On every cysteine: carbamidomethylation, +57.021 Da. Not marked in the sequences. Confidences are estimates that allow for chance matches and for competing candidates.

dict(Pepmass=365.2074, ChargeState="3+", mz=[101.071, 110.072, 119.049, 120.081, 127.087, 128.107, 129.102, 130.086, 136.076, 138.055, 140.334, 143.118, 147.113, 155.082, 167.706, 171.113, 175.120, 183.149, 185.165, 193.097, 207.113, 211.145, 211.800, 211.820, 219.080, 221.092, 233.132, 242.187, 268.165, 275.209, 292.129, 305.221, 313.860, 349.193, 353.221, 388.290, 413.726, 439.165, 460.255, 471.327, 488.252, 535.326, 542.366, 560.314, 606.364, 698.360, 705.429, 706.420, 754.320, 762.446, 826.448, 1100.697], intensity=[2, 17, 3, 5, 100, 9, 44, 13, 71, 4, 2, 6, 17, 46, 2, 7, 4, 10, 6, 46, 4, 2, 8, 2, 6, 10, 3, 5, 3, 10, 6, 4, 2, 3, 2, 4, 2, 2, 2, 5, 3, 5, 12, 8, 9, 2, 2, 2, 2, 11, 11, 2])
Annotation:
a2	127.087
y1-18	129.102
y1-17	130.086
Imm-Y	136.076
int LG-28	143.118
y1	147.113
b2	155.082
int LG	171.113
int PL-28	183.149
int GY-28	193.097
int PL	211.145
int AM(ox)	219.080
int GY	221.092
int IK	242.187
b3	268.165
y2	275.209
int GYA	292.129
y3	388.290
y7(2+)	413.726
int GYAM(ox)	439.165
a5	460.255
y4-64	471.327
b5	488.252
y4	535.326
y5-64	542.366
y5	606.364
y6-64	705.429
y7-64	762.446
y7	826.448
Shortlist:
#1 GPLGYAM(ox)IKK (99%)
Calculated monoisotopic mass: 1092.6002 Da; Mass error: +0.2 ppm; Cleavages seen: 7 of 9; Protein: Large ribosomal subunit protein uL13 (rplM, Q0KED9); Residues: 112-121; Precursor neutral mass: 1092.600 Da

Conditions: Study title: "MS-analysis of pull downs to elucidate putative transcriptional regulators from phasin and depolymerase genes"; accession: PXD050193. Sampled organism(s): Cupriavidus necator H16. Sample details: strain: Re2058/pCB113 (derived from H16); material: promoter pull-down eluate from crude protein extract; medium: mineral salts medium with canola oil and urea; treatment: promoter DNA pull-down. Protease for the digest: trypsin. Spectra from Q Exactive HF. Fragment m/z values are singly charged equivalents where a charge could be assigned, and as recorded otherwise.